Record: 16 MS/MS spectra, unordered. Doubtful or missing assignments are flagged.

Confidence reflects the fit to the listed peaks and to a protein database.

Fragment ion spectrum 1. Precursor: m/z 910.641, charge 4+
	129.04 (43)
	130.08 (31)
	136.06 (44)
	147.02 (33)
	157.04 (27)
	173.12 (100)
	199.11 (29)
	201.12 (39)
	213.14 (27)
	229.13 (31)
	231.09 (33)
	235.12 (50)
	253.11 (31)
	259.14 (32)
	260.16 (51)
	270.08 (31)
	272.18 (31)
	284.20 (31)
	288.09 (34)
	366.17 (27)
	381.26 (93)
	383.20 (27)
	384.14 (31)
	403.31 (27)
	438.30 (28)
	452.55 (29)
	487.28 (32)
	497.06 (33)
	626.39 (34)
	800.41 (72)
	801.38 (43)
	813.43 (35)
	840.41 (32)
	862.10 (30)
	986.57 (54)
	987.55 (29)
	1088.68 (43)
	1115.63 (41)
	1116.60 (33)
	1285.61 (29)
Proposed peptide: no confident match

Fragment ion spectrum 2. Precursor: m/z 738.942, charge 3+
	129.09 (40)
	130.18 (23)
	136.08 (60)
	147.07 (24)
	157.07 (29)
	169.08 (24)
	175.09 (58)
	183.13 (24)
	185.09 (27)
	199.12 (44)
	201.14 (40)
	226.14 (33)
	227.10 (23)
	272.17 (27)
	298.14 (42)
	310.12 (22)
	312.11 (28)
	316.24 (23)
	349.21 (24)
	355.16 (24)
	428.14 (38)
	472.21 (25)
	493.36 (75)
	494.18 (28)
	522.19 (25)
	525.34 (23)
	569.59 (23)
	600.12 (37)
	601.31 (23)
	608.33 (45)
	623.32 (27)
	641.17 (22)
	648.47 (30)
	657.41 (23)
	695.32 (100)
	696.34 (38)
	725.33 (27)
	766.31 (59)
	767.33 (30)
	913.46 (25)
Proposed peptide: no reliable match

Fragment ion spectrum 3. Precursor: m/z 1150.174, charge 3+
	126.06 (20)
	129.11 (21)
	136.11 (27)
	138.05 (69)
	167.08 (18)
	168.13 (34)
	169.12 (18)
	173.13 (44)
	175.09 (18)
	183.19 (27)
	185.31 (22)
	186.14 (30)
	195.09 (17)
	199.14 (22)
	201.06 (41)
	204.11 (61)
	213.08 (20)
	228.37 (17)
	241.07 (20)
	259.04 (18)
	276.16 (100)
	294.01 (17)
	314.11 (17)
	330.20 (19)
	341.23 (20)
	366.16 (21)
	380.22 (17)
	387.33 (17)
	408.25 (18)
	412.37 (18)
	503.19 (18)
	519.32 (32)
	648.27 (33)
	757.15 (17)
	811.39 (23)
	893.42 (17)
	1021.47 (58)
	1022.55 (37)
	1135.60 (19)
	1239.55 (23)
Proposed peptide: none found

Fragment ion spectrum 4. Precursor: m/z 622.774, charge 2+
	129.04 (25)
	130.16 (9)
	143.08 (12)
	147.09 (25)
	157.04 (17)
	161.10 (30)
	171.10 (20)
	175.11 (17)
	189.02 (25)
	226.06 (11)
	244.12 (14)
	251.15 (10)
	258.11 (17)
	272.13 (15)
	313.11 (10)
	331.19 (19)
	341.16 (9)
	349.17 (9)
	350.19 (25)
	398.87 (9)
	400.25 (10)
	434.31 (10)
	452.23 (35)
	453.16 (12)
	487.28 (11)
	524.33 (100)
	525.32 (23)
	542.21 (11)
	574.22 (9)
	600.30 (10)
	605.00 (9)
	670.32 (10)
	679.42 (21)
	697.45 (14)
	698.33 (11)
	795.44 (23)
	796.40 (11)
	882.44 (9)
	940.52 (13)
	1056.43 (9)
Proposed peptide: TSSSSPLSS[+79.9663]PSK (90%); TSSSSPLS[+79.9663]SPSK (5%)
The site of the modification is ambiguous.
Bond coverage: 6 of 11
Order taken from the database: T1-S2, L7-S9, P10-S11
Ions assigned (top candidate):
	129.04 (25) <y(1)-H2O>
	130.16 (9) <unknown>
	143.08 (12) <unknown>
	147.09 (25) <y(1)>
	157.04 (17) <unknown>
	161.10 (30) <a(2)>
	171.10 (20) <b(2)-H2O>
	175.11 (17) <unknown>
	189.02 (25) <b(2)>
	226.06 (11) <unknown>
	244.12 (14) <unknown>
	251.15 (10) <unknown>
	258.11 (17) <b(3)-H2O>
	272.13 (15) <unknown>
	313.11 (10) <unknown>
	331.19 (19) <y(3)>
	341.16 (9) <unknown>
	349.17 (9) <unknown>
	350.19 (25) <unknown>
	398.87 (9) <unknown>
	400.25 (10) <y(4)-H3PO4>
	434.31 (10) <unknown>
	452.23 (35) <unknown>
	453.16 (12) <unknown>
	487.28 (11) <y(5)-H3PO4>
	524.33 (100) <unknown>
	525.32 (23) <unknown>
	542.21 (11) <unknown>
	574.22 (9) <unknown>
	600.30 (10) <y(6)-H3PO4>
	605.00 (9) <unknown>
	670.32 (10) <unknown>
	679.42 (21) <unknown>
	697.45 (14) <y(7)-H3PO4>
	698.33 (11) <y(6)>
	795.44 (23) <y(7)>
	796.40 (11) <y(7) isotope>
	882.44 (9) <y(8)>
	940.52 (13) <unknown>
	1056.43 (9) <y(10)>

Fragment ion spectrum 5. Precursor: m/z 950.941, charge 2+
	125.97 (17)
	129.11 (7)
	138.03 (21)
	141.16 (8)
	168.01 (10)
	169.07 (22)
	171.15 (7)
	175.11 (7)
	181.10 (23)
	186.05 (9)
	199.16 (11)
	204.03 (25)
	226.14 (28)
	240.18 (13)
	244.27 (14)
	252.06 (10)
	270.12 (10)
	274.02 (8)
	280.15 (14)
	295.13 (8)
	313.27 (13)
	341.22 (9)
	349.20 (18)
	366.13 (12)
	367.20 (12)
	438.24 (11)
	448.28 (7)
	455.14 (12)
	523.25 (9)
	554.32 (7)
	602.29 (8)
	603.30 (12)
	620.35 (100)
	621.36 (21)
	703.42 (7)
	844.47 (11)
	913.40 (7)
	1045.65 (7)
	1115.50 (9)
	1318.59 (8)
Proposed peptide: unidentified

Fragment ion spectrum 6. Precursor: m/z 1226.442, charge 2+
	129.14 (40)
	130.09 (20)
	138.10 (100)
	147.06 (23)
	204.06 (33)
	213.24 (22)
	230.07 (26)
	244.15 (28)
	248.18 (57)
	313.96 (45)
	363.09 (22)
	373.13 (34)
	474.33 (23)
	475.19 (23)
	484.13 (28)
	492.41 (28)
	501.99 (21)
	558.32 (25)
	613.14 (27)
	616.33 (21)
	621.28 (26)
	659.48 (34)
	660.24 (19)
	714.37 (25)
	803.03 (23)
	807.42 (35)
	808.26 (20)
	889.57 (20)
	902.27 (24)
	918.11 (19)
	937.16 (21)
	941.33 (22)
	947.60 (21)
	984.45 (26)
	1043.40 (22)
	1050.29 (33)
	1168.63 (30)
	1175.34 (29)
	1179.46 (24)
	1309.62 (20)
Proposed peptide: no reliable match

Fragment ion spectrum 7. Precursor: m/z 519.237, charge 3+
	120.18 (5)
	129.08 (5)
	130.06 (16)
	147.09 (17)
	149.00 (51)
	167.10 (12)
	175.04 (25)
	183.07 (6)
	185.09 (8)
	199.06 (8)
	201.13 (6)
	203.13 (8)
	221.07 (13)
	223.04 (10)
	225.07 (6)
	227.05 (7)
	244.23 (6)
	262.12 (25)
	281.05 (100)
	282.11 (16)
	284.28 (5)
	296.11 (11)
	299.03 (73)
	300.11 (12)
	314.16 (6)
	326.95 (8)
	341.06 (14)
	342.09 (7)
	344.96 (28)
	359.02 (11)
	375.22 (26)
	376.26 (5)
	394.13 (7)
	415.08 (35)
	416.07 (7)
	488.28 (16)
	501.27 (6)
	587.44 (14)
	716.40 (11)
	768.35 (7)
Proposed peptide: DSPES[+79.9663]PFEVIIDK (90%); DS[+79.9663]PESPFEVIIDK (10%)
The site of the modification is ambiguous.
Bond coverage: 8 of 12
Order taken from the database: D1-S2, P3-S5, P6-F7
Ions assigned (top candidate):
	120.18 (5) <imm(F)>
	129.08 (5) <y(1)-H2O>
	130.06 (16) <y(1)-NH3>
	147.09 (17) <y(1)>
	149.00 (51) <unknown>
	167.10 (12) <unknown>
	175.04 (25) <a(2)>
	183.07 (6) <unknown>
	185.09 (8) <b(2)-H2O>
	199.06 (8) <unknown>
	201.13 (6) <unknown>
	203.13 (8) <b(2)>
	221.07 (13) <unknown>
	223.04 (10) <unknown>
	225.07 (6) <unknown>
	227.05 (7) <unknown>
	244.23 (6) <unknown>
	262.12 (25) <y(2)>
	281.05 (100) <unknown>
	282.11 (16) <unknown>
	284.28 (5) <unknown>
	296.11 (11) <unknown>
	299.03 (73) <b(5) 2+>
	300.11 (12) <unknown>
	314.16 (6) <unknown>
	326.95 (8) <unknown>
	341.06 (14) <unknown>
	342.09 (7) <unknown>
	344.96 (28) <unknown>
	359.02 (11) <y(6) 2+>
	375.22 (26) <y(3)>
	376.26 (5) <y(3) isotope>
	394.13 (7) <unknown>
	415.08 (35) <unknown>
	416.07 (7) <unknown>
	488.28 (16) <y(4)>
	501.27 (6) <unknown>
	587.44 (14) <y(5)>
	716.40 (11) <y(6)>
	768.35 (7) <unknown>

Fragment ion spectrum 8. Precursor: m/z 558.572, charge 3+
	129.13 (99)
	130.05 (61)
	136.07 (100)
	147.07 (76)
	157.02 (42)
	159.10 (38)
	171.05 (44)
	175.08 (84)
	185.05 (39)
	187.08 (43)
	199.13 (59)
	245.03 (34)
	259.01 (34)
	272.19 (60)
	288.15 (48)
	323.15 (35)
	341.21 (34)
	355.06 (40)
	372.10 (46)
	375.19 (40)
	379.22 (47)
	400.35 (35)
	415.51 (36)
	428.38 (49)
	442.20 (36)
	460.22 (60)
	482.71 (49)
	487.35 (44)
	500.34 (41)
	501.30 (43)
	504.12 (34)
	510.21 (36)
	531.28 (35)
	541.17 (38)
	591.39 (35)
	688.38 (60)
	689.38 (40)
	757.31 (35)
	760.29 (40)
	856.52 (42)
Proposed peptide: ESSTNNSVS[+79.9663]PSESLR (95%)
Bond coverage: 7 of 14
Order taken from the database: E1-V8
Ions assigned:
	129.13 (99) <unknown>
	130.05 (61) <unknown>
	136.07 (100) <unknown>
	147.07 (76) <unknown>
	157.02 (42) <unknown>
	159.10 (38) <unknown>
	171.05 (44) <unknown>
	175.08 (84) <y(1)>
	185.05 (39) <unknown>
	187.08 (43) <unknown>
	199.13 (59) <unknown>
	245.03 (34) <unknown>
	259.01 (34) <unknown>
	272.19 (60) <unknown>
	288.15 (48) <y(2)>
	323.15 (35) <unknown>
	341.21 (34) <unknown>
	355.06 (40) <unknown>
	372.10 (46) <unknown>
	375.19 (40) <y(3)>
	379.22 (47) <unknown>
	400.35 (35) <unknown>
	415.51 (36) <unknown>
	428.38 (49) <y(7) 2+>
	442.20 (36) <unknown>
	460.22 (60) <unknown>
	482.71 (49) <unknown>
	487.35 (44) <unknown>
	500.34 (41) <unknown>
	501.30 (43) <unknown>
	504.12 (34) <y(4)>
	510.21 (36) <unknown>
	531.28 (35) <unknown>
	541.17 (38) <unknown>
	591.39 (35) <y(5)>
	688.38 (60) <y(6)>
	689.38 (40) <unknown>
	757.31 (35) <unknown>
	760.29 (40) <unknown>
	856.52 (42) <unknown>

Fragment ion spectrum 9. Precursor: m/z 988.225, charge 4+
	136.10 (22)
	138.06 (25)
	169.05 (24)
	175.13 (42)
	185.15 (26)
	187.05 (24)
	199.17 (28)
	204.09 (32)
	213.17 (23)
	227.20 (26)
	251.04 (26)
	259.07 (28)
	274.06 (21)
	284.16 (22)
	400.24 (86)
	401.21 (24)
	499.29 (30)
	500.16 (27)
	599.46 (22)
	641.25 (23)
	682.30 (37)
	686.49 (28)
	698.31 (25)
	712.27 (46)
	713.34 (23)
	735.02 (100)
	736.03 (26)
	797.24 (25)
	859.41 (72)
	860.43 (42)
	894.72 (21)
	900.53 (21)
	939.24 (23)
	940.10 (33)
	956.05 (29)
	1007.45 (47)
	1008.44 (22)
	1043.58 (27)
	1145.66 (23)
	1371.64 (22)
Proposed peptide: no confident match

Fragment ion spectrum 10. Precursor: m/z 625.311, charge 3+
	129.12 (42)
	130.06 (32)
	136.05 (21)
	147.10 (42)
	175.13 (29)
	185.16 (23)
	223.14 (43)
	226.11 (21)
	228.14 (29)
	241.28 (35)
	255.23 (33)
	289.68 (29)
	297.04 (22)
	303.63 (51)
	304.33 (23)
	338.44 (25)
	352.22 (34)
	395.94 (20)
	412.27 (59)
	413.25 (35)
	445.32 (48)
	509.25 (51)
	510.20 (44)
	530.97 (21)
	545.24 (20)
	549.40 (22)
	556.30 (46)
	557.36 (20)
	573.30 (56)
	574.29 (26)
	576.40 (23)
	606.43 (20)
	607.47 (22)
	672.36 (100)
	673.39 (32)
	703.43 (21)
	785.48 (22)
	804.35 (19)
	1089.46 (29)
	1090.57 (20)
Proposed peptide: ARDS[+79.9663]PPPSSNIVQGQIK (98%)
Bond coverage: 7 of 16
Order taken from the database: A1-R2, D3-P5, P6-N10, G14-I16
Ions assigned:
	129.12 (42) <y(1)-H2O>
	130.06 (32) <unknown>
	136.05 (21) <unknown>
	147.10 (42) <y(1)>
	175.13 (29) <unknown>
	185.16 (23) <unknown>
	223.14 (43) <y(4) 2+>
	226.11 (21) <unknown>
	228.14 (29) <b(2)>
	241.28 (35) <unknown>
	255.23 (33) <b(5)-H3PO4 2+>
	289.68 (29) <unknown>
	297.04 (22) <unknown>
	303.63 (51) <b(6)-H3PO4 2+>
	304.33 (23) <b(5) 2+>
	338.44 (25) <unknown>
	352.22 (34) <b(7)-H3PO4 2+>
	395.94 (20) <b(8)-H3PO4 2+>
	412.27 (59) <b(4)-H3PO4>
	413.25 (35) <unknown>
	445.32 (48) <y(4)>
	509.25 (51) <b(5)-H3PO4>
	510.20 (44) <unknown>
	530.97 (21) <unknown>
	545.24 (20) <b(10) 2+>
	549.40 (22) <unknown>
	556.30 (46) <y(5)-NH3>
	557.36 (20) <y(5)-NH3 isotope>
	573.30 (56) <y(5)>
	574.29 (26) <y(5) isotope>
	576.40 (23) <unknown>
	606.43 (20) <unknown>
	607.47 (22) <unknown>
	672.36 (100) <y(6)>
	673.39 (32) <y(6) isotope>
	703.43 (21) <b(7)-H3PO4>
	785.48 (22) <y(7)>
	804.35 (19) <unknown>
	1089.46 (29) <b(10)>
	1090.57 (20) <b(10) isotope>

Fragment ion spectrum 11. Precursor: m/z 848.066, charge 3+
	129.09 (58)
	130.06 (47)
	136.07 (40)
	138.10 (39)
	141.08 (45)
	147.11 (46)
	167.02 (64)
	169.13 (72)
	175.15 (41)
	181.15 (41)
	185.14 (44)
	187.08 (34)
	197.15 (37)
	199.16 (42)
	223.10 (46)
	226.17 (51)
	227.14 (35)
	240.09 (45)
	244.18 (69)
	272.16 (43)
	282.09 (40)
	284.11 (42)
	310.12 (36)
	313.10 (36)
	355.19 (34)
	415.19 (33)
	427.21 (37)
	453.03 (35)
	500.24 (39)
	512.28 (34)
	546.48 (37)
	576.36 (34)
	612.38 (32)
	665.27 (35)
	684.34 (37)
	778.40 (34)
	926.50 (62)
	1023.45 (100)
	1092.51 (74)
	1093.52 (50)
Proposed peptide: unidentified

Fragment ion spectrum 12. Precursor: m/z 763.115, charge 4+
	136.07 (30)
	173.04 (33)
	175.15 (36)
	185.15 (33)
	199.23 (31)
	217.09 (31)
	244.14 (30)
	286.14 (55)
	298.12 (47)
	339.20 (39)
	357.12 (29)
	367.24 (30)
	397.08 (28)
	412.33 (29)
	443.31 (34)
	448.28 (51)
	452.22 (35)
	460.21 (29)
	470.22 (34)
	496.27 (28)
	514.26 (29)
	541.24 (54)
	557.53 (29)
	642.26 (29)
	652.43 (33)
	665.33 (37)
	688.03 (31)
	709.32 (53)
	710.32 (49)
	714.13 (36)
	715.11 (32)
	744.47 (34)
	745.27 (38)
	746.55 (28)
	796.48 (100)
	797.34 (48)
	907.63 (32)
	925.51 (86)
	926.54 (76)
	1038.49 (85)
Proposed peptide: unidentified

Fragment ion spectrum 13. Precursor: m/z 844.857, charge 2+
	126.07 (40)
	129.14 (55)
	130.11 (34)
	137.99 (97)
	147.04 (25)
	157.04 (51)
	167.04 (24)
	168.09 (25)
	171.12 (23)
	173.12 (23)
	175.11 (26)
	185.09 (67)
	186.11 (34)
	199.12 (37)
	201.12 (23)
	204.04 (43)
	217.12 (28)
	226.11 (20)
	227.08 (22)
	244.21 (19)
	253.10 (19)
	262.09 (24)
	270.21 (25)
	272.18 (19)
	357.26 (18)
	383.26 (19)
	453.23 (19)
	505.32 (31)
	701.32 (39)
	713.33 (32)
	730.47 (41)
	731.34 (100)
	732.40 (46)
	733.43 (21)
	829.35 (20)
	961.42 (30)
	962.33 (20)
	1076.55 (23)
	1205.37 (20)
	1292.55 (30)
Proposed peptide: unidentified

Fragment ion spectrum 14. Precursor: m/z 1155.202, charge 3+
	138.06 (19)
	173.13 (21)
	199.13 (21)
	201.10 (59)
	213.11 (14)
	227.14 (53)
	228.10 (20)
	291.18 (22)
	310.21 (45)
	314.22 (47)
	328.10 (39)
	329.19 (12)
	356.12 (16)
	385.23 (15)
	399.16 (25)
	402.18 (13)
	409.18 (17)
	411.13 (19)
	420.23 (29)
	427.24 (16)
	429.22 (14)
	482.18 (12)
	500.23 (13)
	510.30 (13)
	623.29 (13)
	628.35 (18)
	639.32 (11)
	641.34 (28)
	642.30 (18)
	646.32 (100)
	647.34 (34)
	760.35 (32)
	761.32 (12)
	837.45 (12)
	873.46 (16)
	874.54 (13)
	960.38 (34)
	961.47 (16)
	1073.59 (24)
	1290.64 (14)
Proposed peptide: no reliable match

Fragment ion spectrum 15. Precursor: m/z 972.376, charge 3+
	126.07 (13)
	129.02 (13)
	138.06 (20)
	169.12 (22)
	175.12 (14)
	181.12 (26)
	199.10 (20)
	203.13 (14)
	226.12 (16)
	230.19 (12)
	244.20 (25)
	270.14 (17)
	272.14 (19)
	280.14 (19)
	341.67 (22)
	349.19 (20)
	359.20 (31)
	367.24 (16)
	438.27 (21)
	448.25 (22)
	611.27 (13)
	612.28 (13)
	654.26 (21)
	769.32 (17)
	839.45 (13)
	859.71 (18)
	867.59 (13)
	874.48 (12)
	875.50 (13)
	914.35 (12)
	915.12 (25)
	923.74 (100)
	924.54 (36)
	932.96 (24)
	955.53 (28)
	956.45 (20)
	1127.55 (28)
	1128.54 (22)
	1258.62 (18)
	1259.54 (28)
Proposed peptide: no reliable match

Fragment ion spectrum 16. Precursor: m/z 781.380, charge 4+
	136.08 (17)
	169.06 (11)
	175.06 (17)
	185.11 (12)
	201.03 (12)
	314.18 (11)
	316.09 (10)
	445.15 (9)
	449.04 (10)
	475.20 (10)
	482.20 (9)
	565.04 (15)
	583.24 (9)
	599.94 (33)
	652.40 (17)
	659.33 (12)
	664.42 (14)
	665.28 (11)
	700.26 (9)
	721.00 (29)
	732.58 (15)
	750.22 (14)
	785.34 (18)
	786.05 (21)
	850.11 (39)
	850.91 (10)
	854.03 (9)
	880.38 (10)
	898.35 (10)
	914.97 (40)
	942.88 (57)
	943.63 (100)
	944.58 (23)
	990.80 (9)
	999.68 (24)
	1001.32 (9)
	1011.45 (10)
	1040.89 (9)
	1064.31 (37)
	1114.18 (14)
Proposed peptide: none found

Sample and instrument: The sample originates from Mus musculus. The instrument used was Orbitrap Fusion Lumos. Fragments were measured at unit resolution, so match them within 0.5 m/z.